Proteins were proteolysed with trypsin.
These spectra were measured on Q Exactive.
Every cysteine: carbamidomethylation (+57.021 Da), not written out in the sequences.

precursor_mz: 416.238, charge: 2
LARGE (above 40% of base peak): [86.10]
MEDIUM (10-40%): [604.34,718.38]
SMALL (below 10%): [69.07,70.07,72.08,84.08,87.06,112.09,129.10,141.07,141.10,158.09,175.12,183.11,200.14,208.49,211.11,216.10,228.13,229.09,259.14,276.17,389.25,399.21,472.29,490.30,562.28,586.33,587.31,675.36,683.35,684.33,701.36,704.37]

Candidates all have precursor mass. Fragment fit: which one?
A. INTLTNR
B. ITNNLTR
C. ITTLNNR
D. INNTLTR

Option D. b and y ions matched to peaks: 4 for A, 4 for B, 2 for C and 7 for D.

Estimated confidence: very strong
Assignments: 175.12 y1 | 276.17 y2 | 389.25 y3 | 490.30 y4 | 604.34 y5 | 718.38 y6 | 228.13 b2 | 158.09 y1-NH3 | 259.14 y2-NH3 | 472.29 y4-H2O | 586.33 y5-H2O | 587.31 y5-NH3 | 701.36 y6-NH3 | 211.11 b2-NH3 | 200.14 a2 | 216.10 int(NT) | 229.09 int(NN) | 86.10 immonium L/I | 87.06 immonium N | 112.09 immonium R-NH3